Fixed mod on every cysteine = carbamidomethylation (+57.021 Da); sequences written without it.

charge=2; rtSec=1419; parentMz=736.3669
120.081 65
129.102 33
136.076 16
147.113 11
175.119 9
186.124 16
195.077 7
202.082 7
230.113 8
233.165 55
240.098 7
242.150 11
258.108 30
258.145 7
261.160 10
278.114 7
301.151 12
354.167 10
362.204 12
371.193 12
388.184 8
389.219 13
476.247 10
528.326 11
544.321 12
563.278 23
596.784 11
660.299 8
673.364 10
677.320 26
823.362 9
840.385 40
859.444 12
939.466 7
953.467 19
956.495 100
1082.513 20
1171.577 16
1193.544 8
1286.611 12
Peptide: GKDSQPWEQALGR 0.99
Modified residues: none | Molecular formula: C63H98N20O21 | Monoisotopic mass: 1470.7215 Da | Precursor error: -1.6 ppm | Intensity explained: 31% | Residues the ladder does not order: G1-K2, Q9-G12
Marked peaks: y8 956.495 | b2 186.124 | y10 1171.577 | y7 859.444 | y11 1286.611 | b3 301.151 | y5 544.321 | int. ALG 242.150 | y6 673.364 | y1 175.119 | b4 388.184 | y8-NH3 939.466
Likely also present: FLQEIYNSNSQK [z=2] - y1 147.113 | b2 261.160 | y3 362.204 | b3 389.219 | y4 476.247 | y5 563.278 | y6 677.320 | y7 840.385 | y8 953.467 | y9 1082.513

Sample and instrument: The digestion used trypsin. Acquisition was done on Q Exactive.